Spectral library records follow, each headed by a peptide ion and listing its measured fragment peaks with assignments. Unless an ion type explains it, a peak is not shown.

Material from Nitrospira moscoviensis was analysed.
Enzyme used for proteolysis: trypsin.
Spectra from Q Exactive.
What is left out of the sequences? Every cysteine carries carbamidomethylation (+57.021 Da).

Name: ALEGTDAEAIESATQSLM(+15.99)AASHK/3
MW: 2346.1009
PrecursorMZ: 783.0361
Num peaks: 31
185.1274 999 b2
187.0703 167 internal-EG
201.0859 237 internal-AE
215.1376 105 internal-LE-CO
243.1324 184 internal-LE
270.1068 201 internal-EGT-H2O
272.1226 193 internal-AEA
284.1701 158 y2
288.1173 122 internal-EGT
314.1696 158 b3
316.1118 173 internal-DAE
371.2009 266 y3
387.1482 221 internal-DAEA
442.2394 164 y4
513.2755 223 y5
596.3140 132 y6-CH4SO
660.3087 202 y6
769.3301 131 b8-H2O
773.3921 127 y7
796.4260 196 y8-CH4SO
860.4231 323 y8
971.4554 117 b10
988.4786 147 y9
1025.5308 194 y10-CH4SO
1089.5289 291 y10
1160.5663 162 y11
1183.5963 204 y12-CH4SO
1247.5968 316 y12
1312.6411 248 y13-CH4SO
1376.6416 324 y13
1489.7205 104 y14
Estimated confidence: very high

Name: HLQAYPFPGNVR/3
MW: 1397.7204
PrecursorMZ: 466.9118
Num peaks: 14
110.0710 399 imm(H)
120.0804 567 imm(F)
136.0750 999 imm(Y)
175.1180 320 y1
223.1524 103 a2
251.1495 219 b2
269.1234 142 internal-PGN
271.6542 154 y5²⁺
361.1945 168 b3-H2O
445.2491 159 y4
450.2442 474 b4
542.3029 901 y5
585.3087 180 a5
613.3047 410 b5
Estimated confidence: very high